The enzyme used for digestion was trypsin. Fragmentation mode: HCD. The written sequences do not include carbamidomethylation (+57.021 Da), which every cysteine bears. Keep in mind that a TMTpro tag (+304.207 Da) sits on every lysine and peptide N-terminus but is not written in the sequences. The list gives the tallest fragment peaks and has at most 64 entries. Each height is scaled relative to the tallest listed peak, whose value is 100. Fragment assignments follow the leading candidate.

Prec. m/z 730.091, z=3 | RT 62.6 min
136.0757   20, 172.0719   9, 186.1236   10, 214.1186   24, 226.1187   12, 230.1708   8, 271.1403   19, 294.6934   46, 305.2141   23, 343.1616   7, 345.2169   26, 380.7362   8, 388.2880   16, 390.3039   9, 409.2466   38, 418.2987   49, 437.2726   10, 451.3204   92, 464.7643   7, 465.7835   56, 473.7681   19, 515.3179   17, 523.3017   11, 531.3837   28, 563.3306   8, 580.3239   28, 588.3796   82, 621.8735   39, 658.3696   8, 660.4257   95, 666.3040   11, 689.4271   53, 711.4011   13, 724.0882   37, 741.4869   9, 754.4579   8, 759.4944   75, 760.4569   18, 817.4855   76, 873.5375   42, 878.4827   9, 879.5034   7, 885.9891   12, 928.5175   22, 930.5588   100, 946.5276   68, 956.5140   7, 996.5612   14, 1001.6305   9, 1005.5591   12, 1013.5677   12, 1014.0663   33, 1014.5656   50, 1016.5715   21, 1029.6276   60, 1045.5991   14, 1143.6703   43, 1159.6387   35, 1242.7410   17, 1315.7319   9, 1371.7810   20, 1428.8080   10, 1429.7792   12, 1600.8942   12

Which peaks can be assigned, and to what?
451.3204 → y1 +K
588.3796 → y2 +H
294.6934 → y2 2+
689.4271 → y3 +T
345.2169 → y3 2+
380.7362 → y4 2+ +A
817.4855 → y5 +G
409.2466 → y5 2+
946.5276 → y6 +E
473.7681 → y6 2+
1045.5991 → y7 +V
523.3017 → y7 2+
1159.6387 → y8 +N
580.3239 → y8 2+
1315.7319 → y10 +GV
658.3696 → y10 2+
1429.7792 → y11 +N
885.9891 → y14 2+ +LEV
418.2987 → b1 +I
531.3837 → b2 +L
660.4257 → b3 +E
759.4944 → b4 +V
873.5375 → b5 +N
930.5588 → b6 +G
1029.6276 → b7 +V
1143.6703 → b8 +N
1242.7410 → b9 +V
1371.7810 → b10 +E
1428.8080 → b11 +G
1600.8942 → b13 +AT
928.5175 → y6-H2O
464.7643 → y6-H2O 2+
741.4869 → b4-H2O
390.3039 → a1
1001.6305 → a7
724.0882 → parent-H2O 3+
172.0719 → internal NG
186.1236 → internal VN-CO
214.1186 → internal VN
271.1403 → internal VNG
343.1616 → internal EVN
305.2141 → whole tag

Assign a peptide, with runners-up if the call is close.
ILEVNGVNVEGATHK
Certainty: very high, 99%
Other candidates: none close

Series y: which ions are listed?
y1, y2, y3, y4, y5, y6, y7, y8, y10, y11 and y14.

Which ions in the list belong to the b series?
b1, b2, b3, b4, b5, b6, b7, b8, b9, b10, b11 and b13.

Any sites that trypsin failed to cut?
No missed sites.